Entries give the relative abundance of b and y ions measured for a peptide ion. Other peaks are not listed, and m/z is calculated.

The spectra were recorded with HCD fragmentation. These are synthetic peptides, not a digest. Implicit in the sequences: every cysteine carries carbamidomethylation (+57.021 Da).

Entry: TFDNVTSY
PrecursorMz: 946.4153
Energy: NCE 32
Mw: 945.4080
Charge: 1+
mz: [182.081, 249.123, 269.113, 364.150, 370.161, 478.193, 577.262, 678.309, 765.341]
RelativeIntensity: [80, 679, 110, 579, 120, 999, 879, 120, 40]
annotation: ["y1", "b2", "y2", "b3", "y3", "b4", "b5", "b6", "b7"]

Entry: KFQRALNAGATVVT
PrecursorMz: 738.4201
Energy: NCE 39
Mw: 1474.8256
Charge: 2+
mz: [120.066, 219.134, 276.171, 404.229, 429.751, 465.269, 493.780, 529.299, 560.330, 579.823, 629.357, 631.367, 744.452, 858.494, 929.532, 986.553, 1057.590, 1158.638, 1200.670, 1257.706]
RelativeIntensity: [200, 584, 92, 77, 369, 446, 953, 999, 261, 615, 77, 246, 307, 584, 292, 599, 568, 354, 46, 138]
annotation: ["y1", "y2", "b2", "b3", "b7^2", "b8^2", "b9^2", "b10^2", "b4", "b11^2", "b12^2", "b5", "b6", "b7", "b8", "b9", "b10", "b11", "y12", "b12"]

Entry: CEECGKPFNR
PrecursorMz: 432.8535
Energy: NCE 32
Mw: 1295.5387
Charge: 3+
mz: [175.119, 267.145, 289.162, 290.081, 331.193, 359.703, 419.123, 436.230, 439.719, 504.240, 533.283, 568.761, 579.154, 718.399, 878.430]
RelativeIntensity: [170, 150, 50, 100, 20, 30, 70, 170, 160, 70, 999, 40, 20, 120, 30]
annotation: ["y1", "y4^2", "y2", "b2", "y5^2", "y6^2", "b3", "y3", "y7^2", "y8^2", "y4", "y9^2", "b4", "y6", "y7"]

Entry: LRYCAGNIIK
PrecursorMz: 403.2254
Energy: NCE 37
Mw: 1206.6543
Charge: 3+
mz: [147.113, 217.132, 260.197, 270.192, 297.147, 373.281, 433.256, 487.324, 544.345, 593.286, 615.382, 664.324, 721.345, 835.388]
RelativeIntensity: [736, 18, 666, 999, 18, 105, 298, 70, 228, 280, 88, 35, 105, 193]
annotation: ["y1", "b3^2", "y2", "b2", "b4^2", "y3", "b3", "y4", "y5", "b4", "y6", "b5", "b6", "b7"]

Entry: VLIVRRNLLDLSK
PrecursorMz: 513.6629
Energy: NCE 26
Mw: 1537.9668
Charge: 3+
mz: [147.113, 213.160, 234.145, 347.229, 596.880, 653.422, 663.914, 688.424, 696.938]
RelativeIntensity: [206, 29, 88, 264, 999, 235, 29, 88, 705]
annotation: ["y1", "b2", "y2", "y3", "b10^2", "b11^2", "y11^2", "y6", "b12^2"]

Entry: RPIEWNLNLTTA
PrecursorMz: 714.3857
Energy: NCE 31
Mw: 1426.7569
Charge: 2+
mz: [191.103, 292.150, 398.709, 455.251, 496.288, 512.272, 568.814, 619.338, 682.367, 796.410, 909.494, 1023.537, 1136.621, 1237.669]
RelativeIntensity: [390, 60, 70, 110, 170, 150, 220, 70, 120, 490, 390, 999, 460, 310]
annotation: ["y2", "y3", "b6^2", "b7^2", "b4", "b8^2", "b9^2", "b10^2", "b5", "b6", "b7", "b8", "b9", "b10"]

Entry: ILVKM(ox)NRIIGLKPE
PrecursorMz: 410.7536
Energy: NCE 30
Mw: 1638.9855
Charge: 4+
mz: [148.060, 227.175, 245.113, 373.208, 423.269, 436.263, 438.924, 471.946, 492.805, 509.641, 520.317, 543.314, 577.858, 593.834, 656.398, 657.882, 707.416, 871.518, 1154.708]
RelativeIntensity: [70, 70, 999, 120, 20, 100, 290, 400, 40, 350, 70, 110, 40, 200, 40, 350, 70, 10, 10]
annotation: ["y1", "b2", "y2", "y3", "b11^3", "b7^2", "y11^3", "y12^3", "b8^2", "y13^3", "y9^2", "y5", "b10^2", "y10^2", "y6", "y11^2", "y12^2", "b7", "b10"]

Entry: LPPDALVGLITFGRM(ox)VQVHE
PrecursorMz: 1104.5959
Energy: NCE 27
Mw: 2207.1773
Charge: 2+
mz: [211.144, 285.119, 384.188, 423.224, 494.261, 512.246, 607.345, 611.315, 706.413, 758.350, 763.435, 801.427, 857.969, 876.519, 893.488, 913.006, 962.540, 971.473, 989.603, 999.527, 1031.069, 1048.054, 1090.651, 1118.541, 1219.589, 1237.719, 1332.673, 1445.757, 1450.842, 1502.778, 1597.877, 1601.847, 1696.945, 1714.931, 1825.004, 1924.073, 1998.048]
RelativeIntensity: [150, 909, 270, 40, 150, 160, 210, 30, 450, 30, 100, 30, 40, 220, 390, 110, 340, 180, 230, 370, 999, 879, 60, 120, 240, 30, 150, 50, 30, 280, 20, 100, 60, 30, 70, 210, 60]
annotation: ["b2", "y2", "y3", "b4", "b5", "y4", "b6", "y5", "b7", "y6", "b8", "y14^2", "y15^2", "b9", "y16^2", "b17^2", "b18^2", "y8", "b10", "y18^2", "b19^2", "y19^2", "b11", "y9", "y10", "b12", "y11", "y12", "b14", "y13", "b15", "y14", "b16", "y15", "b17", "b18", "y18"]

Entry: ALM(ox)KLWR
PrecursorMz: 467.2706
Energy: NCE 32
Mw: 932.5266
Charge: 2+
mz: [175.119, 185.128, 301.692, 332.164, 361.198, 375.210, 431.752, 460.259, 474.282, 602.377, 749.413, 862.497]
RelativeIntensity: [278, 531, 76, 89, 417, 809, 417, 38, 885, 999, 557, 25]
annotation: ["y1", "b2", "y4^2", "b3", "y2", "y5^2", "y6^2", "b4", "y3", "y4", "y5", "y6"]

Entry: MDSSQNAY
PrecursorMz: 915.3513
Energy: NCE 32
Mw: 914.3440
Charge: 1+
mz: [182.081, 247.075, 253.118, 334.107, 421.139, 549.197, 663.240, 734.277]
RelativeIntensity: [90, 999, 120, 829, 270, 430, 230, 470]
annotation: ["y1", "b2", "y2", "b3", "b4", "b5", "b6", "b7"]

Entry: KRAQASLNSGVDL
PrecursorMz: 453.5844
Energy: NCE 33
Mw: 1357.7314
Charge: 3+
mz: [132.102, 247.129, 285.203, 321.688, 378.230, 435.251, 478.767, 484.299, 490.251, 507.278, 555.336, 556.812, 614.326, 642.368, 755.452, 869.495, 956.527, 1013.549]
RelativeIntensity: [899, 999, 30, 50, 100, 220, 120, 70, 90, 370, 80, 100, 210, 80, 120, 110, 10, 180]
annotation: ["y1", "y2", "b2", "b6^2", "b7^2", "b8^2", "b9^2", "b4", "y5", "b10^2", "b5", "b11^2", "b12^2", "b6", "b7", "b8", "b9", "b10"]

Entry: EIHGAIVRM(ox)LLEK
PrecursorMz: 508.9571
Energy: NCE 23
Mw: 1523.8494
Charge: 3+
mz: [147.113, 243.134, 380.193, 573.339, 641.869, 689.879]
RelativeIntensity: [166, 83, 166, 666, 999, 166]
annotation: ["y1", "b2", "b3", "y10^2", "y11^2", "b12^2"]

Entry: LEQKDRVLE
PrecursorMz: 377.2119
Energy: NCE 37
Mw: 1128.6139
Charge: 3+
mz: [148.060, 243.134, 261.145, 380.222, 385.711, 435.246, 499.287, 516.314, 614.314, 631.341, 759.436, 770.416, 869.484, 887.495]
RelativeIntensity: [899, 240, 260, 60, 260, 400, 190, 529, 110, 999, 979, 140, 100, 50]
annotation: ["y1", "b2", "y2", "y6^2", "b6^2", "b7^2", "b4", "y4", "b5", "y5", "y6", "b6", "b7", "y7"]